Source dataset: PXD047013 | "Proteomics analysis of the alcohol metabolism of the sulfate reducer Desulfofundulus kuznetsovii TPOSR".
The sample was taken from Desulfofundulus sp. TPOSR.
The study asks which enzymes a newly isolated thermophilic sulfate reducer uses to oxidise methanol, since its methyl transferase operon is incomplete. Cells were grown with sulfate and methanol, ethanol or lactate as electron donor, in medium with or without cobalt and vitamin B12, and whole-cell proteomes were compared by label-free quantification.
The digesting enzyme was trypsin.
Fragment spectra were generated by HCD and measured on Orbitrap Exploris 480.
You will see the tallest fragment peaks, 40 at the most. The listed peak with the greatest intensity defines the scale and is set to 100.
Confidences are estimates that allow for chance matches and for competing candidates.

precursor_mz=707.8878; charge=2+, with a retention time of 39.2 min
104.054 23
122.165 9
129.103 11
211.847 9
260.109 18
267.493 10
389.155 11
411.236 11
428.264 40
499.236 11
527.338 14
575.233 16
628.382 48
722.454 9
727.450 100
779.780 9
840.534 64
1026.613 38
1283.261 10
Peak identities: y4+ = 428.264 | y5+ +V = 527.338 | y6+ +T = 628.382 | y7+ +V = 727.450 | y8+ +I = 840.534 | y9+ +W = 1026.613 | b3+ +AGM = 260.109 | b4+ +E = 389.155 | b5+ +W = 575.233 | y4-NH3+ = 411.236 | M immonium = 104.054
Call: AGMEWIVTVPGVR
Match confidence: 90%
Chemical formula: C64H103N17O17S | Matched intensity: 83% | Bond coverage: 7 of 12 | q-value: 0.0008